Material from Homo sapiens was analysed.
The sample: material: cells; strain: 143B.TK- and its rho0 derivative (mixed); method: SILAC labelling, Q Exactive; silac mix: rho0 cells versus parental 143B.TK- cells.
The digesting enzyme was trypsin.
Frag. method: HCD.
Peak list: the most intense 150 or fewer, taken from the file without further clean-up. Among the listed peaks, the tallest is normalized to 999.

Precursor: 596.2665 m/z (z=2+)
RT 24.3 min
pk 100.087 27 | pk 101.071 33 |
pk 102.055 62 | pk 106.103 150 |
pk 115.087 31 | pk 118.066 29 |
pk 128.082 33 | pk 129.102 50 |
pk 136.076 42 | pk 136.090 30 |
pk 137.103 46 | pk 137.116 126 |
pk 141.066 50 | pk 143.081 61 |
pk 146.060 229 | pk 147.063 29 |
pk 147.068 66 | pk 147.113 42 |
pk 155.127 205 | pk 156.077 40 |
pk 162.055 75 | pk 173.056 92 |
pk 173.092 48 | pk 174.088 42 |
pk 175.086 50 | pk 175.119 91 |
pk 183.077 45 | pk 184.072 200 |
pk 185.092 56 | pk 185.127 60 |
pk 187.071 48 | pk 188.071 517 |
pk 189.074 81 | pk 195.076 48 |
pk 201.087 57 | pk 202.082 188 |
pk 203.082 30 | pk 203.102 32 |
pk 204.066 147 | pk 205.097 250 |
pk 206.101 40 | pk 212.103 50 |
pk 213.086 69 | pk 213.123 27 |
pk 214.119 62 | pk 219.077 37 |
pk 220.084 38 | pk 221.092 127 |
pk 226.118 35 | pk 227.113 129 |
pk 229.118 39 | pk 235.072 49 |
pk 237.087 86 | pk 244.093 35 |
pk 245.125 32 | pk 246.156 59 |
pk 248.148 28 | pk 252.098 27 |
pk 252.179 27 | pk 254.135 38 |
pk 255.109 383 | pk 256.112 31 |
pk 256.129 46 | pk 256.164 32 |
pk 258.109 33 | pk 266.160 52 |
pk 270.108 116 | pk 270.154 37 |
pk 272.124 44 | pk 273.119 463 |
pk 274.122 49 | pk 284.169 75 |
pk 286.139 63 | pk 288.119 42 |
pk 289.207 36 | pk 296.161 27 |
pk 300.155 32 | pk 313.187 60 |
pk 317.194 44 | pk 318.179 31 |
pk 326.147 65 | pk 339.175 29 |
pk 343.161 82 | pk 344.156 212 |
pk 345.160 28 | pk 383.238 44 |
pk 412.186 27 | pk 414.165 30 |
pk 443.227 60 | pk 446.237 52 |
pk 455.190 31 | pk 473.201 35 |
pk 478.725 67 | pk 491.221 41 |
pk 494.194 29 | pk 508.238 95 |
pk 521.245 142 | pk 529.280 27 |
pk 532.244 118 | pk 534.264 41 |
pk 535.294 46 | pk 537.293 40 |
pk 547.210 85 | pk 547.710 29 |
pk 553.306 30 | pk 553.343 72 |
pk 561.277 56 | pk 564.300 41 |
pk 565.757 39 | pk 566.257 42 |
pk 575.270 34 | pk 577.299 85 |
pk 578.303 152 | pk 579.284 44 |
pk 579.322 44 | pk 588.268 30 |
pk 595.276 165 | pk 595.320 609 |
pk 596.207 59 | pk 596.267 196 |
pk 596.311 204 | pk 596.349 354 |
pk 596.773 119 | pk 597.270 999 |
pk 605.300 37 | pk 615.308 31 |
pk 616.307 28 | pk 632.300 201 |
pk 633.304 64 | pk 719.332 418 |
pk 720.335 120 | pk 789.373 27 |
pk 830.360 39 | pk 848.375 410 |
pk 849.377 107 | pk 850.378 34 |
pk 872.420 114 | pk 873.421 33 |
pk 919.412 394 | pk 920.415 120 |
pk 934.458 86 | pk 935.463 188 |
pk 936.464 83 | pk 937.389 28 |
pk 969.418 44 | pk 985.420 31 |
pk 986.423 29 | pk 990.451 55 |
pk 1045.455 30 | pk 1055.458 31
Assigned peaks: 102.055 imm(E); 174.088 a2; 175.119 y1; 184.072 b2-H2O; 202.082 b2; 245.125 a3; 246.156 y2; 255.109 b3-H2O; 256.112 b3-H2O iso1; 270.108 int. AES-H2O; 272.124 int. AAE; 273.119 b3; 274.122 b3 iso1; 288.119 int. AES; 317.194 y3; 326.147 b4-H2O; 344.156 b4; 345.160 b4 iso1; 446.237 y4; 455.190 b5-H2O; 473.201 b5; 596.267 prec²⁺; 596.773 prec²⁺ iso1; 632.300 y6; 633.304 y6 iso1; 719.332 y7; 720.335 y7 iso1; 830.360 y8-H2O; 848.375 y8; 849.377 y8 iso1; 850.378 y8 iso2; 919.412 y9; 920.415 y9 iso1; 990.451 y10
Suggested sequence: [Carbamyl]-GTAAESGEEAAR
Confidence in the match: 0.99
Mass error: +1.8 ppm
Cleavages seen: 9 of 11
Measured neutral mass: 1190.518 Da